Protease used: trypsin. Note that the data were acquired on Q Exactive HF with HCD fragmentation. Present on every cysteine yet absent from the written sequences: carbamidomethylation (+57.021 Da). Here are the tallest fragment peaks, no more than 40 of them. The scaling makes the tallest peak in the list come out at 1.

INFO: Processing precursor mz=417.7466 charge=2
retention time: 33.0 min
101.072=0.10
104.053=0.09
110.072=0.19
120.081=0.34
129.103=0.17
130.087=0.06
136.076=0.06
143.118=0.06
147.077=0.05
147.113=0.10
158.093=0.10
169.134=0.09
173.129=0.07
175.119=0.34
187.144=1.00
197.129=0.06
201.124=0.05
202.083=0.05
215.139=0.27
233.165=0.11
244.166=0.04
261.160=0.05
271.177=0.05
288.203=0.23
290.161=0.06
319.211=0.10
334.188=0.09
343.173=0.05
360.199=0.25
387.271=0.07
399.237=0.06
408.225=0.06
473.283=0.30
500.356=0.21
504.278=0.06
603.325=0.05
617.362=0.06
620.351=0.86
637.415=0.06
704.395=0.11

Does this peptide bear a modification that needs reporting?
No, none to report.

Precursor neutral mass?
833.479 Da, obtained as 2 × (m/z − 1.00728).

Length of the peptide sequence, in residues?
The peptide is 7 residues long.

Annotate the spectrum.
101.07 imm(Q) | 120.08 imm(F) | 158.09 y1-NH3 | 175.12 y1 | 187.14 a2 | 197.13 b2-H2O | 215.14 b2 | 233.17 int. LF-CO | 261.16 int. LF | 343.17 y3-NH3 | 360.20 y3 | 473.28 y4 | 603.33 y5-NH3 | 620.35 y5

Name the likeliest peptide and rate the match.
TLFLGQR [95%]

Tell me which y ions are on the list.
y1, y3, y4 and y5.

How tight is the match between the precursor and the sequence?
Compared with the calculated m/z (417.7452), the error amounts to +3.2 ppm.